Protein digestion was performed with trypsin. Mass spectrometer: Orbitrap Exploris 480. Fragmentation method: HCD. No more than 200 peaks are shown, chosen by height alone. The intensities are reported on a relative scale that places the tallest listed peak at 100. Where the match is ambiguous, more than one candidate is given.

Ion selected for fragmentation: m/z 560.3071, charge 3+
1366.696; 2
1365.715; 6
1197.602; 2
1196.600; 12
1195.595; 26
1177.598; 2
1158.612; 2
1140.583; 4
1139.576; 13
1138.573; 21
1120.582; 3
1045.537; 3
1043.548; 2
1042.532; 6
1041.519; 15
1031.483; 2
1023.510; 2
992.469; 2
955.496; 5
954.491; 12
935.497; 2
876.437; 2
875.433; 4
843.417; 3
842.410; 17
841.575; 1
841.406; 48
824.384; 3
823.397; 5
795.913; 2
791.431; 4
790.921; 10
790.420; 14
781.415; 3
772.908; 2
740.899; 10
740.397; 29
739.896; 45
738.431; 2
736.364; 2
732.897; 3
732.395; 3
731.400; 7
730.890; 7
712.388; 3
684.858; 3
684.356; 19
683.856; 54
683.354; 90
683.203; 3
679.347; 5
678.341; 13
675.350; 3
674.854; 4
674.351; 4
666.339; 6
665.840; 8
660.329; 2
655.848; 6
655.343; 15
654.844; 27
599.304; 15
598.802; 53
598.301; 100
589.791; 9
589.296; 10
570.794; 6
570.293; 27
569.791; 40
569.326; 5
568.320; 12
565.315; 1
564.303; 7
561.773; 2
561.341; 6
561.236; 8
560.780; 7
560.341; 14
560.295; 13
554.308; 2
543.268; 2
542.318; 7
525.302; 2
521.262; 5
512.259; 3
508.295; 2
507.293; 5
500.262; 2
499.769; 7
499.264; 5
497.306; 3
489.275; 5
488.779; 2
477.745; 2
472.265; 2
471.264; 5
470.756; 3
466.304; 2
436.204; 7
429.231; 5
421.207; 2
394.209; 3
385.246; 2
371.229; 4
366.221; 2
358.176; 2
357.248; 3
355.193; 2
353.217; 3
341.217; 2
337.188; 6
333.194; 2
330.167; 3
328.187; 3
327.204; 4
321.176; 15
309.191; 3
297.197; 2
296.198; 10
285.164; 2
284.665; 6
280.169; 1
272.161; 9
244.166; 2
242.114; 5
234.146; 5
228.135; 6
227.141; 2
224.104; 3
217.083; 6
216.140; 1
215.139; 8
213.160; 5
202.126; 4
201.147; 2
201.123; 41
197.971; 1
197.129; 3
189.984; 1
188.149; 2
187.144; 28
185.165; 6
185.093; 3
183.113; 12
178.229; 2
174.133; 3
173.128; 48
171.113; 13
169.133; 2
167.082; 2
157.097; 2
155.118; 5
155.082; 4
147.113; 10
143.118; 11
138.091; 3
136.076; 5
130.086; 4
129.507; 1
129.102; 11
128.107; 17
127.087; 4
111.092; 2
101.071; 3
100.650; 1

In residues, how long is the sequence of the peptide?
The peptide has 16 residues.

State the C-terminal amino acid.
K, that is, lysine.

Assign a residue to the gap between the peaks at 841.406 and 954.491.
Taking the difference yields 113.085, in agreement with leucine or isoleucine (L/I), residue mass 113.084.

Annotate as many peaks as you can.
int. GP-CO at 127.087; y1-H2O at 129.102; y1-NH3 at 130.086; imm. Y at 136.076; int. IG-CO at 143.118; y1 at 147.113; int. GP at 155.082; int. PS-CO at 157.097; int. PS-H2O at 167.082; int. IG at 171.113; a2 at 173.128; a2 iso1 at 174.133; b2-H2O at 183.113; int. PS at 185.093; int. TI-CO at 187.144; int. TI-CO iso1 at 188.149; int. TI-H2O at 197.129; b2 at 201.123; b2 iso1 at 202.126; int. TI at 215.139; int. TI iso1 at 216.140; int. GPS-H2O at 224.104; int. GLG at 228.135; y2 at 234.146; int. GPS at 242.114; int. TIG at 272.161; b3-H2O at 296.198; y3 at 321.176; int. IGLG at 341.217; b4-H2O at 353.217; b4 at 371.229; int. TIGL at 385.246; y7²⁺ at 421.207; y4 at 436.204; b5-H2O at 466.304; y8²⁺ at 477.745; y9-H2O²⁺ at 512.259; y9²⁺ at 521.262; y5 at 564.303; y10²⁺ at 569.791; y10²⁺ iso1 at 570.293; y10²⁺ iso2 at 570.794; y11-H2O²⁺ at 589.296; y11²⁺ at 598.301; y11²⁺ iso1 at 598.802; y11²⁺ iso2 at 599.304; y12²⁺ at 654.844; y12²⁺ iso1 at 655.343; y12²⁺ iso2 at 655.848; y6-H2O at 660.329; y13-H2O²⁺ at 674.351; y13-H2O²⁺ iso1 at 674.854; y13-H2O²⁺ iso2 at 675.350; y6 at 678.341; y6 iso1 at 679.347; y13²⁺ at 683.354; y13²⁺ iso1 at 683.856; y13²⁺ iso2 at 684.356; y13²⁺ iso3 at 684.858; y14-H2O²⁺ at 730.890; y14²⁺ at 739.896; y14²⁺ iso1 at 740.397; y14²⁺ iso2 at 740.899; y15-H2O²⁺ at 781.415; y15²⁺ at 790.420; y15²⁺ iso1 at 790.921; y7-H2O at 823.397; y7-NH3 at 824.384; y7 at 841.406; y7 iso1 at 842.410; y7 iso2 at 843.417; y8 at 954.491; y8 iso1 at 955.496; y9-H2O at 1023.510; y9 at 1041.519; y10 at 1138.573; y10 iso1 at 1139.576; y10 iso2 at 1140.583; y11 at 1195.595; y11 iso1 at 1196.600; y11 iso2 at 1197.602

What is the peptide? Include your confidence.
* VTIGLGPSIYNKDSSK [0.99]

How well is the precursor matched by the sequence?
The computed m/z is 560.3052; the error is therefore +3.4 ppm.

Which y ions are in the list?
y1, y2, y3, y4, y5, y6, y7, y8, y9, y10, y11, y12, y13, y14 and y15.

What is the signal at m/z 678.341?
It is y6 at m/z 678.341: the last 6 residues (NKDSSK), charge 1+.